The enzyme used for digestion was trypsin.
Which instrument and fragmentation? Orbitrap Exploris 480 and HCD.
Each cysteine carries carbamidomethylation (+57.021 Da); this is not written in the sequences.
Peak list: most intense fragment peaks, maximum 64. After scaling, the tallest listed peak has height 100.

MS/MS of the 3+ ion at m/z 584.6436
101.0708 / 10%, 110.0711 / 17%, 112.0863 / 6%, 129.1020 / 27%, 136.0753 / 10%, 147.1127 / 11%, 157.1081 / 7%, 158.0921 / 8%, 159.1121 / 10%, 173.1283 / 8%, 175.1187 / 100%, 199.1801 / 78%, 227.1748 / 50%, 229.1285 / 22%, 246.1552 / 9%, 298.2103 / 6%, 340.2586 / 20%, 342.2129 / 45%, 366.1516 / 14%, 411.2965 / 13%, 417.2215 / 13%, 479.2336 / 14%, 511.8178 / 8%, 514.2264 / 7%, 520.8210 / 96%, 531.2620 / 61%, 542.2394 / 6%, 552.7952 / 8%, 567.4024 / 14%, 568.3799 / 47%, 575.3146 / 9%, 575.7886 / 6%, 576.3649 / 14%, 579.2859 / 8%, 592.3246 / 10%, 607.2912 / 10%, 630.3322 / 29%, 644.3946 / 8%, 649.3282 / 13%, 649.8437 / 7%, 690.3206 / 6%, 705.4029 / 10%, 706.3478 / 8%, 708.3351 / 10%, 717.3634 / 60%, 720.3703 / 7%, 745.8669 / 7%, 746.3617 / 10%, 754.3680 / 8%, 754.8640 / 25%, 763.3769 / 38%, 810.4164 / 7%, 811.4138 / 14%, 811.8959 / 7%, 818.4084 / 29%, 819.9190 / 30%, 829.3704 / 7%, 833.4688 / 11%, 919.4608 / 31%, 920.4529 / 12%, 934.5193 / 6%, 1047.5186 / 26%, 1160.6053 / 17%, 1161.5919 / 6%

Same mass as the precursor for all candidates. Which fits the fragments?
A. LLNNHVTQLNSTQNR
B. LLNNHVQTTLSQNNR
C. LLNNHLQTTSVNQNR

LLNNHLQTTSVNQNR, listed as C.

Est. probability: 99%
Interpreted peaks: 175.1187 y1+; 199.1801 a2+; 531.2620 y4+; 717.3634 y6+; 227.1748 b2+; 763.3769 y13++; 919.4608 y8+; 819.9190 y14++; 630.3322 y5+; 818.4084 y7+; 1047.5186 y9+; 754.8640 y13-NH3++; 110.0711 imm. H; 1160.6053 y10+; 811.4138 y14-NH3++; 479.2336 int LNNH; 366.1516 int NNH; 417.2215 y3+; 649.3282 y11++; 833.4688 b7+; 592.3246 b5+; 101.0708 imm. Q; 705.4029 b6+; 754.3680 y13-H2O++; 552.7952 b10-H2O++; 158.0921 y1-NH3+; 706.3478 y12++; 157.1081 y1-H2O+; 112.0863 imm. R-NH3; 934.5193 b8+